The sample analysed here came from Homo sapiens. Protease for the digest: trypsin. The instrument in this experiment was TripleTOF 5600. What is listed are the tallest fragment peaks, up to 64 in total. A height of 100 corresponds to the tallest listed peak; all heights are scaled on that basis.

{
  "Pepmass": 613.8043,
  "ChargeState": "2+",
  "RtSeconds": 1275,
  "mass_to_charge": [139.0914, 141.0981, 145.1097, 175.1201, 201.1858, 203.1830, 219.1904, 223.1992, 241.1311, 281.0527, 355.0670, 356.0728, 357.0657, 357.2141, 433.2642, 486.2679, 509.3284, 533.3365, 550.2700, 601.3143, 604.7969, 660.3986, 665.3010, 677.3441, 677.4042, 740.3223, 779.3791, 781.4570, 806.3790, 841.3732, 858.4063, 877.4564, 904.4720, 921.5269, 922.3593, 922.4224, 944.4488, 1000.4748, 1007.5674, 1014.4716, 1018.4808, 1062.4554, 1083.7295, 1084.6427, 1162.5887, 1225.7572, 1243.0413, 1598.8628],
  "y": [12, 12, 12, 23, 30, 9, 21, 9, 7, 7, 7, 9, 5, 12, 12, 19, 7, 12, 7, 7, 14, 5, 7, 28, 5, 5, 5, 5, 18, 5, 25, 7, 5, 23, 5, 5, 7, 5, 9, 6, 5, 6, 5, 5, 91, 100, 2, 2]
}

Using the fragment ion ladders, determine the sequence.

The 2+ precursor at m/z 613.8043 corresponds to a neutral mass of 1225.594 Da.

y ladder, read from the C-terminal end, beginning with water plus a proton (19.018):
y1 175.1201: +156.1023 = R
y? 550.2700: +375.1499 = an unread stretch
y? 665.3010: +115.0310 = D
Difference between MH+ and the last y ion: 561.30 = possibly E + Q, after taking off the terminal +304.21 (order not shown)

From the N-terminus, the b series, with one proton (1.007) as its origin:
b1 433.2642: +432.2569 = Q with the terminal +304.21
b3 677.3441: +244.0799 = possibly D + E, or M(+15.99) + P (order not shown)
b4 806.3790: +129.0349 = E
Gap from the last b ion to MH+ - H2O: 402.21 = an unread stretch

From b 433.2642, y 665.3010 and the neutral mass: 129.04 = E
From b 806.3790, y 175.1201 and the neutral mass: 246.11 = possibly M(+15.99) + V (order not shown)

That gives (+304.21)-QEDE<246.11>R; these steps do not settle the rest.

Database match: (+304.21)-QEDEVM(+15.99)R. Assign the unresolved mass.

The gap of 246.11 is VM(+15.99), calculated 246.104.
Total: 1225.592 Da calculated, 1225.594 Da from the precursor.

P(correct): 0.99
Annotated peaks: 175.1201: y1, 433.2642: b1, 486.2679: y4-CH4SO, 550.2700: y4, 604.7969: parent-H2O++, 665.3010: y5, 677.3441: b3, 806.3790: b4